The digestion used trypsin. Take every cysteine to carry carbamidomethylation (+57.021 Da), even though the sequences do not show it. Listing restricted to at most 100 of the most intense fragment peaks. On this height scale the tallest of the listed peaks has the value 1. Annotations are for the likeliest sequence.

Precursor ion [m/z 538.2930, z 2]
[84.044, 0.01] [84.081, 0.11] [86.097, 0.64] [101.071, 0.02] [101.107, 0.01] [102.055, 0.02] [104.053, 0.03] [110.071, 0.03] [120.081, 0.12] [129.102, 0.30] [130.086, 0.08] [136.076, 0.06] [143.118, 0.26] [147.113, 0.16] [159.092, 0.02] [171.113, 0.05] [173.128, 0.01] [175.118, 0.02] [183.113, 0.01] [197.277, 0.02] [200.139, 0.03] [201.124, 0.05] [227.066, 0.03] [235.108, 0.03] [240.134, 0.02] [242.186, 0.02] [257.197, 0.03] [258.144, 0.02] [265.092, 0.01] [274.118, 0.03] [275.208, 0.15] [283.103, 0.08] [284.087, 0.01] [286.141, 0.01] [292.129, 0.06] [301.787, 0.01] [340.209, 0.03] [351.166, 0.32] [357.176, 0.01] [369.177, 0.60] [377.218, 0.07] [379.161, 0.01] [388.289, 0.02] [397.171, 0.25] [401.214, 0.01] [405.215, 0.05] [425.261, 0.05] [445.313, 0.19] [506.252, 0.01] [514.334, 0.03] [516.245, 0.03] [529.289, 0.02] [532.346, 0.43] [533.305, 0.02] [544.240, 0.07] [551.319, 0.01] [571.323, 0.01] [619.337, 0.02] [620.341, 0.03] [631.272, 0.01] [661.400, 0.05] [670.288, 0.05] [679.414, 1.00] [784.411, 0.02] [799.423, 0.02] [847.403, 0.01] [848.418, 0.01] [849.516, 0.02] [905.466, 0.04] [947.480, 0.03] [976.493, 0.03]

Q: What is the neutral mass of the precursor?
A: The calculation (m/z − 1.00728) × 2 returns 1074.571 Da.

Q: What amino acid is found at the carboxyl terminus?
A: Lysine, written K.

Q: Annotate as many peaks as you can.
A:
147.113 → y1 +K
275.208 → y2 +K
388.289 → y3 +L
445.313 → y4 +G
532.346 → y5 +S
679.414 → y6 +F
340.209 → y6(2+)
849.516 → y8 +GI
425.261 → y8(2+)
227.066 → b2 +(-17.03)-QD
284.087 → b3 +G
397.171 → b4 +I
544.240 → b5 +F
631.272 → b6 +S
129.102 → y1-18
130.086 → y1-17
257.197 → y2-18
514.334 → y5-18
661.400 → y6-18
379.161 → b4-18
670.288 → b7-18
84.044 → a1
369.177 → a4
516.245 → a5
529.289 → precursor-18(2+)
143.118 → int(GI-28)
171.113 → int(GI)
235.108 → int(FS)
240.134 → int(SGL-18)
242.186 → int(LK)
258.144 → int(SGL)
274.118 → int(FSG-18)
286.141 → int(DGI)
292.129 → int(FSG)
405.215 → int(GIFS)
84.081 → immonium K-17
86.097 → immonium L/I
101.071 → immonium Q
101.107 → immonium K
120.081 → immonium F

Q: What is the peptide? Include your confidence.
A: (-17.03)-QDGIFSGLKK (prob. 99%)

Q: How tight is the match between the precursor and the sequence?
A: Against the calculated m/z of 538.2928, the error is +0.5 ppm.